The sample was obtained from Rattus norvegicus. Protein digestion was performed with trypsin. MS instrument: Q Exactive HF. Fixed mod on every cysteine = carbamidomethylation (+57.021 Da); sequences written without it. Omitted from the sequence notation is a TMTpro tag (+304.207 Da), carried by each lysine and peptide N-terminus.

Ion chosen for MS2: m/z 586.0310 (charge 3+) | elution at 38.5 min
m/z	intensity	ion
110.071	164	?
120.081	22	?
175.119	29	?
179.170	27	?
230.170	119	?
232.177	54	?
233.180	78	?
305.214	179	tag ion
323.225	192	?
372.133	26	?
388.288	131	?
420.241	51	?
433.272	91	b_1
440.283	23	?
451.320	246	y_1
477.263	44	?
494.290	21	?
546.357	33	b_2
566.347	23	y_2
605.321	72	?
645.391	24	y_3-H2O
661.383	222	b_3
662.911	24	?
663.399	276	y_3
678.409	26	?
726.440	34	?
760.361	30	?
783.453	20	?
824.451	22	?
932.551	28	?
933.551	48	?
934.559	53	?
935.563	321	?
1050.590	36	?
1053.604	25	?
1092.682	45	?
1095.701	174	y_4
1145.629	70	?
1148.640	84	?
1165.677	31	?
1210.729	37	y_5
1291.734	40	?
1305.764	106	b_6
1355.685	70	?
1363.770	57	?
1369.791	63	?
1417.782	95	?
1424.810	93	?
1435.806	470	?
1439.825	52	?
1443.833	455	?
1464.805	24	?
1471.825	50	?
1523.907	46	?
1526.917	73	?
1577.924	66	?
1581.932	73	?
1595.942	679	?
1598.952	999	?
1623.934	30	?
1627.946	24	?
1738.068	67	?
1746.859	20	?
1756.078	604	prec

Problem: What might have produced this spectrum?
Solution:
- QLDKPDK (prob. 99%)

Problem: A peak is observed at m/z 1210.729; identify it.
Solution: The peak at m/z 1210.729 comes from y_5, that is, the last 5 residues (DKPDK), charge 1+.

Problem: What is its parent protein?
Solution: Chromodomain helicase DNA binding protein 2 (Chd2, A0A0G2KA92), residues 1498 to 1504.

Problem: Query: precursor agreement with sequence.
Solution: The calculated m/z equals 586.0310; accordingly, the error equals 0.0 ppm.

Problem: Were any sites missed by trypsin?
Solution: Zero.